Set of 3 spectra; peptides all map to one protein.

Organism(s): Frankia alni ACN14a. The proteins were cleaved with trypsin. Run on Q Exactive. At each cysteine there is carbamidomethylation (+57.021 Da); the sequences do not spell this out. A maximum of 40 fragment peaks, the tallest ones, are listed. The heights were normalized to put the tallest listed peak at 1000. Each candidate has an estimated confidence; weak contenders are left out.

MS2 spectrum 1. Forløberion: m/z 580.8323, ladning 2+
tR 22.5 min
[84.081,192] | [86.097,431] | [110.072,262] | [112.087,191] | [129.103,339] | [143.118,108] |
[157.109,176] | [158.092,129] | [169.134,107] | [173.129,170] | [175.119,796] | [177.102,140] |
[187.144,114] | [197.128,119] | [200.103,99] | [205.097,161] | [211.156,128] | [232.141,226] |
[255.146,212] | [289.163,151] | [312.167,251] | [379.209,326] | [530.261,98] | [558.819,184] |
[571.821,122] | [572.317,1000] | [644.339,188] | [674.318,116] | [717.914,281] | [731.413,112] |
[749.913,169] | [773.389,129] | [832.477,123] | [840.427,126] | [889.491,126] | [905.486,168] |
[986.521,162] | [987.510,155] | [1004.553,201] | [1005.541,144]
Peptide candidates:
- RVAQYLTGPR [near certain, 99%]
Fragment assignments:
| m/z | ion |
|---|---|
| 86.10 | Imm-L/I |
| 112.09 | Imm-R-NH3 |
| 157.11 | y1-H2O |
| 158.09 | y1-NH3 |
| 175.12 | y1 |
| 200.10 | internal-AQ |
| 255.15 | y2-NH3 |
| 312.17 | y3-NH3 |
| 571.82 | p-H2O++ |
| 572.32 | p-NH3++ |
| 832.48 | b7 |
| 889.49 | b8 |
| 905.49 | y8 |
| 1004.55 | y9 |

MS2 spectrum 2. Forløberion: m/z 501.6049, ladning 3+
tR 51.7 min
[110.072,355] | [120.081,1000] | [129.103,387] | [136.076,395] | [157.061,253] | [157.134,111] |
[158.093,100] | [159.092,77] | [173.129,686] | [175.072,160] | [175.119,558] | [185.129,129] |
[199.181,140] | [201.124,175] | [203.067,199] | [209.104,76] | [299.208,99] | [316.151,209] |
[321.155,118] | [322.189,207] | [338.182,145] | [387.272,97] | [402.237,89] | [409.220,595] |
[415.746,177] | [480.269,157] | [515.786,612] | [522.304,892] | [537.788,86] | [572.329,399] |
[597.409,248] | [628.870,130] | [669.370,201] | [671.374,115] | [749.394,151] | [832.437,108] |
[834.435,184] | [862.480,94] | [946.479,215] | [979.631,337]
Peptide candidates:
- SDLIKNYFLAYR [near certain, 99%]
Fragment assignments:
| m/z | ion |
|---|---|
| 120.08 | Imm-F |
| 136.08 | Imm-Y |
| 157.13 | internal-LA-CO |
| 158.09 | y1-NH3 |
| 175.07 | a2 |
| 175.12 | y1 |
| 185.13 | internal-LA |
| 203.07 | b2 |
| 316.15 | b3 |
| 321.16 | y2-NH3 |
| 338.18 | y2 |
| 409.22 | y3 |
| 522.30 | y4 |
| 537.79 | y8++ |
| 669.37 | y5 |
| 671.37 | b6 |
| 832.44 | y6 |
| 834.44 | b7 |
| 946.48 | y7 |

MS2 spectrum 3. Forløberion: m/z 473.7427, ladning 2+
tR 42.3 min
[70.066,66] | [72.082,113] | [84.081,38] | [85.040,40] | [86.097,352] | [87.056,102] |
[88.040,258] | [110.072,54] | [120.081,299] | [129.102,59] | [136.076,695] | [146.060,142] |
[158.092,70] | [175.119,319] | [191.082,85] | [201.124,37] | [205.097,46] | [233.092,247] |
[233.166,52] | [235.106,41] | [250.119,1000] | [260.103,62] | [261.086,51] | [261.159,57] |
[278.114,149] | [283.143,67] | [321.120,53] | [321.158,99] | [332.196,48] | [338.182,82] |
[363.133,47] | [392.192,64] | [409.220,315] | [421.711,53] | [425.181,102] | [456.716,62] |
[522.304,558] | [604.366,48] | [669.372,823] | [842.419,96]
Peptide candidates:
- NYFLAYR [near certain, 99%]
Fragment assignments:
| m/z | ion |
|---|---|
| 86.10 | Imm-L/I |
| 87.06 | a1 |
| 120.08 | Imm-F |
| 136.08 | Imm-Y |
| 158.09 | y1-NH3 |
| 175.12 | y1 |
| 233.17 | internal-FL-CO |
| 235.11 | internal-AY |
| 250.12 | a2 |
| 260.10 | b2-H2O |
| 261.09 | b2-NH3 |
| 261.16 | internal-FL |
| 278.11 | b2 |
| 321.16 | y2-NH3 |
| 332.20 | internal-FLA |
| 338.18 | y2 |
| 392.19 | y3-NH3 |
| 409.22 | y3 |
| 425.18 | b3 |
| 522.30 | y4 |
| 669.37 | y5 |

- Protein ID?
  Glucose-1-phosphate cytidylyltransferase (CDP-glucose pyrophosphorylase) (FRAAL6241, Q0RCG1).

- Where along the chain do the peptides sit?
  SDLIKNYFLAYR (73-84), NYFLAYR (78-84), RVAQYLTGPR (130-139).

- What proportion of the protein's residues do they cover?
  Coverage 8% (22/276 residues).